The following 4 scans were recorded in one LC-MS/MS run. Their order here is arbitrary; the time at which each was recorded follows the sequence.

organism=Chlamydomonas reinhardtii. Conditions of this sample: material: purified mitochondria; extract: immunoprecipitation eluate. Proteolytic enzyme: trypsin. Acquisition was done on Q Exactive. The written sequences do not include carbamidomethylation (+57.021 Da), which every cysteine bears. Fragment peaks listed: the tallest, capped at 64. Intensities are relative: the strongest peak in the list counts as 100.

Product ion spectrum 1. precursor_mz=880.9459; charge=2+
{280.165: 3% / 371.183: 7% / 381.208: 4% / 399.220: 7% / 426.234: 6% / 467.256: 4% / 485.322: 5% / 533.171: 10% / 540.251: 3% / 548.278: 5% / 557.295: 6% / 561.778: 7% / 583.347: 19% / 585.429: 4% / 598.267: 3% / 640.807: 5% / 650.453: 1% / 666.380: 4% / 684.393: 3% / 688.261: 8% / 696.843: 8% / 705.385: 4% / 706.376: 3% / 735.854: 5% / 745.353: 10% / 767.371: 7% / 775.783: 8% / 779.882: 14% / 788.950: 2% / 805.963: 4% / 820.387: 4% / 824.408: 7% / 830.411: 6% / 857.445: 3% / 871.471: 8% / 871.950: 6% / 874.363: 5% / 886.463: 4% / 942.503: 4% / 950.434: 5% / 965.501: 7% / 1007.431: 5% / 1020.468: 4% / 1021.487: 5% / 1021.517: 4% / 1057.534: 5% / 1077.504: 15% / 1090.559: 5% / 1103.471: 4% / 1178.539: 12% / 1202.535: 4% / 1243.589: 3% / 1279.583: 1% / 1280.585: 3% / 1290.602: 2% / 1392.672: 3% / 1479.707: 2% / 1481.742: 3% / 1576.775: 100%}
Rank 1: LAPSLTTGAEDCVSALR
Estimated probability: 0.99
Fragment assignments:
m/z 557.295: int(PSLTTG)
m/z 583.347: b6
m/z 666.380: b7-H2O
m/z 684.393: b7
m/z 696.843: y13^2
m/z 705.385: y6
m/z 779.882: y15-H2O^2
m/z 820.387: y7
m/z 824.408: y16^2
m/z 871.950: prec-H2O^2
m/z 1020.468: y9
m/z 1077.504: y10
m/z 1178.539: y11
m/z 1279.583: y12
m/z 1392.672: y13
m/z 1479.707: y14
m/z 1576.775: y15
tR = 33.7 min

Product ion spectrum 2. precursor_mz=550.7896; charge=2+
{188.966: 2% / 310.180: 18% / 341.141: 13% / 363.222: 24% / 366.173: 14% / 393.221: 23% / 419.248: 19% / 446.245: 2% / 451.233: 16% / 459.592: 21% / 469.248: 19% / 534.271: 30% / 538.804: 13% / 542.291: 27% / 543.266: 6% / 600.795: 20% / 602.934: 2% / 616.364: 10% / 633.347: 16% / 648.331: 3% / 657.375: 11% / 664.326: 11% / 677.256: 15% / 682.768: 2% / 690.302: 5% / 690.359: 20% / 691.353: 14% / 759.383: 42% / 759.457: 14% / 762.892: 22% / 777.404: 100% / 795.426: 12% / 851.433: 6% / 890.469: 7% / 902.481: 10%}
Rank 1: [Gln->pyro-Glu]-QVISGVDLMR
Estimated probability: 0.99
Fragment assignments:
m/z 393.221: b4-H2O
m/z 419.248: y3
m/z 534.271: y4
m/z 633.347: y5
m/z 664.326: b7-H2O
m/z 690.359: y6
m/z 759.383: y7-H2O
m/z 777.404: y7
m/z 795.426: b8
m/z 890.469: y8
tR = 43.5 min

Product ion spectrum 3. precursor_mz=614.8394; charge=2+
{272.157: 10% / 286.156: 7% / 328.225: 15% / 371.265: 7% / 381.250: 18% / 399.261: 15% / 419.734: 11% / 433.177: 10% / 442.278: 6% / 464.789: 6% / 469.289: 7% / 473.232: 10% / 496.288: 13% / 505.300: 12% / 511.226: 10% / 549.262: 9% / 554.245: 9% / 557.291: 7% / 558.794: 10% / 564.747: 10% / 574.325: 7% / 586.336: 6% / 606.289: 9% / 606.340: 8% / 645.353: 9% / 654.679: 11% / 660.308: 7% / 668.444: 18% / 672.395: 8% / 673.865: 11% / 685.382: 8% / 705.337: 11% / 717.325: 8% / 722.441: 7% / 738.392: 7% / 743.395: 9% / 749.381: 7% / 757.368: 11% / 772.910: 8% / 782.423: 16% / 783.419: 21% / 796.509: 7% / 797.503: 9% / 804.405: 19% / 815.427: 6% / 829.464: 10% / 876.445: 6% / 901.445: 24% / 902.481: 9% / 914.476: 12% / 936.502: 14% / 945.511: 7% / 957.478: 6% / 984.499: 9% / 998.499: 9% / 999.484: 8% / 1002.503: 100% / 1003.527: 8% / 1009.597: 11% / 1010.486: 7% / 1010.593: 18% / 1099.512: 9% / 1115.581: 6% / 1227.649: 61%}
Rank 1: LITAIRQPDMA
Estimated probability: 0.99
Fragment assignments:
m/z 328.225: b3
m/z 371.265: a4
m/z 381.250: b4-H2O
m/z 399.261: b4
m/z 433.177: y4
m/z 442.278: int(TAIR)
m/z 469.289: int(AIRQ)
m/z 496.288: b9-NH3^2
m/z 668.444: b6
m/z 717.325: y6
m/z 796.509: b7
m/z 901.445: y8
m/z 984.499: y9-H2O
m/z 1002.503: y9
m/z 1115.581: y10
tR = 29.0 min

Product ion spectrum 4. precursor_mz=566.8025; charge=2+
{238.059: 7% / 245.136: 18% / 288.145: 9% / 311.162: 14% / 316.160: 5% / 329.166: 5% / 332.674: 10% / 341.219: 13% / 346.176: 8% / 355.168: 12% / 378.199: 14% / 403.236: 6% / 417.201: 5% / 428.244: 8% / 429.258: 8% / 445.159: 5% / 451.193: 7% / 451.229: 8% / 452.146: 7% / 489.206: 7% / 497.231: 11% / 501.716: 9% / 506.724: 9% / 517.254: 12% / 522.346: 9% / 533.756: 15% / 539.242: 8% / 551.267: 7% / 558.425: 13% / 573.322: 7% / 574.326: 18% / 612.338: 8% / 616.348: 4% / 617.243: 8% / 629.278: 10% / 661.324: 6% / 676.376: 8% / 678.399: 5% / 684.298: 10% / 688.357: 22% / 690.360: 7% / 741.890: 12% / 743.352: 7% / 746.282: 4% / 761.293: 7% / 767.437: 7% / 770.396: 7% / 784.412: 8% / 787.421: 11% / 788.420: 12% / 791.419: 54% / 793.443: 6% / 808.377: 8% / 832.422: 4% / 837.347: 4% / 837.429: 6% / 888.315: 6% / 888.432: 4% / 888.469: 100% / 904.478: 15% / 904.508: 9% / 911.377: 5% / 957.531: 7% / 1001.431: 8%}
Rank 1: MITVDTPDIK
Estimated probability: 0.99
Fragment assignments:
m/z 245.136: b2
m/z 346.176: b3
m/z 417.201: int(TVDT)
m/z 573.322: y5
m/z 661.324: b6
m/z 688.357: y6
m/z 770.396: y7-NH3
m/z 787.421: y7
m/z 888.469: y8
tR = 29.6 min